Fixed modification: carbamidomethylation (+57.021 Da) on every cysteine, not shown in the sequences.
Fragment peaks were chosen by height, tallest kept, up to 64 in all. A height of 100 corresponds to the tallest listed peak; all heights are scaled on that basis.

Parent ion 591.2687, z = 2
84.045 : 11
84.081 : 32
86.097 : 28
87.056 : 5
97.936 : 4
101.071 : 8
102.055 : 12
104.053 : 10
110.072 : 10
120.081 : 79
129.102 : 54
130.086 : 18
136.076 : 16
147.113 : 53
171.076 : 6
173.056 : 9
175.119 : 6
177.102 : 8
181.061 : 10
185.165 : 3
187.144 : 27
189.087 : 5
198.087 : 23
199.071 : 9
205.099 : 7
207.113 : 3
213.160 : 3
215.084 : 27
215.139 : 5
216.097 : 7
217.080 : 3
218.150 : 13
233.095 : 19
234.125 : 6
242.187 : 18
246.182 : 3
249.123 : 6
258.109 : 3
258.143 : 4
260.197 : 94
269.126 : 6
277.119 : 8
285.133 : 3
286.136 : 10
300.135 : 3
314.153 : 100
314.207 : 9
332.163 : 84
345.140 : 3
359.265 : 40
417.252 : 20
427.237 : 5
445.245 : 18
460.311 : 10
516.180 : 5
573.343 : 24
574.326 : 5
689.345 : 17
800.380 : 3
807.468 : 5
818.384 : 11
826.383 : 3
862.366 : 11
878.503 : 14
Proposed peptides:
1. ESFEDENIAK, 99%
Error: -1.6 ppm; Intensity explained: 34%; Cleavages seen: 6 of 9; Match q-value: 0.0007; Neutral mass: 1180.523 Da; Order taken from the database: E1-S2, E6-I8
Assigned peaks:
84.05 → immonium E-H2O
84.08 → immonium K-NH3
86.10 → immonium L/I
87.06 → immonium N
102.06 → a1
120.08 → immonium F
129.10 → y1-H2O
130.09 → y1-NH3
147.11 → y1
189.09 → a2
199.07 → b2-H2O
217.08 → b2
218.15 → y2
314.21 → y3-NH3
574.33 → y5
689.35 → y6
800.38 → y7-H2O
818.38 → y7

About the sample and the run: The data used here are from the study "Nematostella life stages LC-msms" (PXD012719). Organism(s): Nematostella vectensis. Proteins were cut into peptides with trypsin. Spectra were recorded on Q Exactive using HCD fragmentation.